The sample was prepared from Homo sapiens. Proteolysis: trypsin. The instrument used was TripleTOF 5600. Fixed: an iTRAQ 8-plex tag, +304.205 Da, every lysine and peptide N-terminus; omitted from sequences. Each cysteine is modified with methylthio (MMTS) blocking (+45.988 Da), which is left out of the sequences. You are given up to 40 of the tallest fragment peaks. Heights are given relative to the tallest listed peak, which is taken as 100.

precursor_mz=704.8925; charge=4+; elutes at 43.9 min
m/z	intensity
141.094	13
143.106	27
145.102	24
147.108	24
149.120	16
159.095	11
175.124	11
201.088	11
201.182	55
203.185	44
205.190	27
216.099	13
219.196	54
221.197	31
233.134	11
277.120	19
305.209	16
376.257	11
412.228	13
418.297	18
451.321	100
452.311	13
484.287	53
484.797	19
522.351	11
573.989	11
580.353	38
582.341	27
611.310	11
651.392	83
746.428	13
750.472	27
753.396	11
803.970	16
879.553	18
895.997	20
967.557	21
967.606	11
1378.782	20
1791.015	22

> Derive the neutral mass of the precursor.
In daltons, 2815.541, from (m/z − 1.00728) × 4.

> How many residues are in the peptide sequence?
17 residues.

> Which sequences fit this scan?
{"KDDPVTNLNNAFEVAEK": "99%"}

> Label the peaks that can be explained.
int(AE) (201.088); int(TN) (216.099); int(FE) (277.120); y1 (451.321); b3^2 (484.287); y2 (580.353); b5^2 (582.341); y3 (651.392); b8^2 (746.428); y4 (750.472); b11^2 (895.997); b3 (967.557); b7 (1378.782); b11 (1791.015)

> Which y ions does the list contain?
y1, y2, y3 and y4.

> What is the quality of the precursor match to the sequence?
Error in ppm: -2.7 (calculated m/z 704.8944).

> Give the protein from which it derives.
Alpha-actinin-4 (ACTN4, O43707), residues 217 to 233.